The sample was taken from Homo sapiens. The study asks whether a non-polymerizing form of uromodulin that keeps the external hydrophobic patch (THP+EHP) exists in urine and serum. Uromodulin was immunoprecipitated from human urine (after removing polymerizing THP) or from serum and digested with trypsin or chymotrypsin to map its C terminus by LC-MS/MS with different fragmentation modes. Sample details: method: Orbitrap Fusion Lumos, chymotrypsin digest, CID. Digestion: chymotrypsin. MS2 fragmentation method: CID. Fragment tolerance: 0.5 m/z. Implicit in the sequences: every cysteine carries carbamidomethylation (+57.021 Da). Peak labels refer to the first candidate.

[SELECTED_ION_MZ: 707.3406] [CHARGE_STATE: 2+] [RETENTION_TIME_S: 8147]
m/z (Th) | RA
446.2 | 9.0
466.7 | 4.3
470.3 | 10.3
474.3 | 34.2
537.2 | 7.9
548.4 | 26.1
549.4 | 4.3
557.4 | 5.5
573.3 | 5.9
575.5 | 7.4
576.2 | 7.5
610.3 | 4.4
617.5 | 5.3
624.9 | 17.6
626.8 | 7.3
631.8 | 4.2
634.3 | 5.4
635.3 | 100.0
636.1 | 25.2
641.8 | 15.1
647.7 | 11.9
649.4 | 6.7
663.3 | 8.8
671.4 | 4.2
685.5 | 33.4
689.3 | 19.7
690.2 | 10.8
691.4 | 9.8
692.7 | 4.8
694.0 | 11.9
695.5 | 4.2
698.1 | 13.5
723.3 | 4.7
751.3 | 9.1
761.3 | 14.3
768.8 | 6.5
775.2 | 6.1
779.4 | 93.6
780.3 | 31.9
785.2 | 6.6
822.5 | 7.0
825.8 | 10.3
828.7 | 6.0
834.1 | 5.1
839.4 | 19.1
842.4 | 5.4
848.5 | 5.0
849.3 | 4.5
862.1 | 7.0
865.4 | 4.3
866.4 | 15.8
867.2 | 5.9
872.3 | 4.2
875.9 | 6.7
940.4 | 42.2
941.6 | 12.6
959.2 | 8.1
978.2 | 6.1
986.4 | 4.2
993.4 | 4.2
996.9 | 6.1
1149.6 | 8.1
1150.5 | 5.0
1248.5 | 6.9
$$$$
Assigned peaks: 446.2 a4+, 474.3 b4+, 548.4 y5+, 549.4 y5+ iso1, 635.3 y6+, 636.1 y6+ iso1, 698.1 parent-H2O++, 761.3 b7-H2O+, 779.4 b7+, 780.3 b7+ iso1, 839.4 y8+, 848.5 b8-H2O+, 866.4 b8+, 867.2 b8+ iso1, 940.4 y9+, 941.6 y9+ iso1, 1149.6 b11+, 1150.5 b11+ iso1, 1248.5 b12+
Best candidate: TCLVTGFSPADVF (99%)
Chemical formula: C64H96N14O20S | Calculated monoisotopic mass: 1412.6646 Da | Precursor mass error: +1.4 ppm | Intensity explained: 57% | Cleavages seen: 6 of 12 | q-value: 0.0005 | Stretches of unproven order: T1-V4, G6-F7, P9-D11